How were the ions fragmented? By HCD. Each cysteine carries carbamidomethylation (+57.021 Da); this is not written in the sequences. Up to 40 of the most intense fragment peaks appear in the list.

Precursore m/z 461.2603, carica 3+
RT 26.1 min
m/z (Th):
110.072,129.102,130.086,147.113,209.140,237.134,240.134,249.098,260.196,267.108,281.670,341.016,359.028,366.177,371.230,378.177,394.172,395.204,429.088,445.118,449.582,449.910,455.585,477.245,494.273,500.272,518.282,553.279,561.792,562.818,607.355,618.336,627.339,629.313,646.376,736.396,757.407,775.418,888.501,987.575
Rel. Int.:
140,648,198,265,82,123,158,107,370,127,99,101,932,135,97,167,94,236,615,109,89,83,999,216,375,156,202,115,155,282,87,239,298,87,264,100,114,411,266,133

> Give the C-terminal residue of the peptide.
The residue is lysine (K).

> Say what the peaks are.
precursor-NH3+++ at 455.59, y1-H2O at 129.10, y6 at 775.42, b4 at 494.27, y2 at 260.20, y10++ at 627.34, y9++ at 562.82, y7 at 888.50, y1 at 147.11, y5 at 646.38, b10++ at 618.34, b3 at 395.20, b4-NH3 at 477.25, y4 at 518.28, y1-NH3 at 130.09, b3-NH3 at 378.18, b2-H2O at 240.13, y4-H2O at 500.27, b9++ at 561.79, immonium H at 110.07, int(EHV) at 366.18, y8 at 987.58, int(EH) at 267.11, int(HV) at 237.13, b9-NH3++ at 553.28, y6-H2O at 757.41, int(EH-H2O) at 249.10, b6 at 736.40, y3-H2O at 371.23, b5 at 607.36, int(HV-CO) at 209.14

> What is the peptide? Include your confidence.
KEHVIEKEELK [99%]